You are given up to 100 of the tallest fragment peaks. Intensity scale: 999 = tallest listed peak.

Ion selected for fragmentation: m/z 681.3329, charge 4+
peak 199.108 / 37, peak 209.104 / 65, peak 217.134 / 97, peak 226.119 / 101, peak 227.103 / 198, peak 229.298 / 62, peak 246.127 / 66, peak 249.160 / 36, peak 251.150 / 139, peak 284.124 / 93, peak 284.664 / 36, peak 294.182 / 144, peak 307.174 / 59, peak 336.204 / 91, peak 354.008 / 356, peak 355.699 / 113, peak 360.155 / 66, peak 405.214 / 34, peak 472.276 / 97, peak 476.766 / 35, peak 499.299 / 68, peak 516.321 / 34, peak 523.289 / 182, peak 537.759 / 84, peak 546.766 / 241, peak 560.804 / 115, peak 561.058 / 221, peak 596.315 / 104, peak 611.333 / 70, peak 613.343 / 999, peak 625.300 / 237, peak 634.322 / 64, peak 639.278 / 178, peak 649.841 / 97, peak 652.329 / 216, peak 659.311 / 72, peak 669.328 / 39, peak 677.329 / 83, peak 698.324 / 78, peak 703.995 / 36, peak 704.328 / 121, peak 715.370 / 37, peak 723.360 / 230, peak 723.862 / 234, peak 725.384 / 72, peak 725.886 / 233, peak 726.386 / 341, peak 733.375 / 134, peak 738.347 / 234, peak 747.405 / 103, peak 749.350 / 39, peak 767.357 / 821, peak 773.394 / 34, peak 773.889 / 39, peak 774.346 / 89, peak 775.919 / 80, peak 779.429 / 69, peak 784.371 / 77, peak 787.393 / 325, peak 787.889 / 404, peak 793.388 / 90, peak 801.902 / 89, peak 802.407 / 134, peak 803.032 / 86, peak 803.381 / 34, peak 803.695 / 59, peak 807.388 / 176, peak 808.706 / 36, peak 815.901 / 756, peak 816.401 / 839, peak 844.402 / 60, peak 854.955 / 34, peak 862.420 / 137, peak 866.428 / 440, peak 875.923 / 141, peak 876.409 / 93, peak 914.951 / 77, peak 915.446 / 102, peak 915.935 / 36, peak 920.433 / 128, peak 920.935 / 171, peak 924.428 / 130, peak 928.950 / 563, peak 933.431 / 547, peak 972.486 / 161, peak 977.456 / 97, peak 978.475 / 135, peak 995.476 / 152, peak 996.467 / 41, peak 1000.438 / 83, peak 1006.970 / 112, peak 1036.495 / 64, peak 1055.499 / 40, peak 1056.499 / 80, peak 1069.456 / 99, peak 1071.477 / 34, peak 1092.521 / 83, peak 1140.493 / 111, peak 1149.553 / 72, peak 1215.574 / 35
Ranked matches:
1. SRVVGNPFDSRTEQGPQ(deam)VDETQFK (very strong)
Formula: C116H180N34O42
Intensity explained: 63%
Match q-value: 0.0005
Source protein: Aldehyde dehydrogenase, mitochondrial (Aldh2, P47738)
Residues: 347-370
Species: Mus musculus
Ion assignments:
613.343  b6
816.401  b15^2 iso1
767.357  y6
815.901  b15^2
928.950  b17^2
933.431  y16^2
866.428  y7
787.889  b14^2 iso1
787.393  b14^2
546.766  y9^2
723.862  b13^2 iso1
723.360  b13^2
652.329  y5
227.103  int PQ(deam)
523.289  y4
807.388  b15-NH3^2
920.935  b17-NH3^2 iso1
972.486  b9
995.476  y8
294.182  y2
875.923  y15^2
978.475  b18^2
924.428  y16-H2O^2
920.433  b17-NH3^2
355.699  b7^2
1006.970  y17^2
596.315  b6-NH3
977.456  y8-H2O
649.841  b12-H2O^2
284.124  int GPQ(deam)
537.759  y9-H2O^2
1092.521  y9
1149.553  y10
499.299  b5
360.155  int PFD
634.322  y5-H2O
307.174  b6^2
1055.499  y18^2
749.350  y6-H2O
199.108  int PQ(deam)-CO
703.995  y18^3
405.214  y3-NH3

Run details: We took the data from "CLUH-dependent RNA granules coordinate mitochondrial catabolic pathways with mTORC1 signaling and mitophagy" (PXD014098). Organism(s): Mus musculus. Sample details: material: primary hepatocytes; genotype: liver-specific Cluh knockout. Protein cleavage by trypsin. Instrument = Q Exactive; fragmentation = HCD.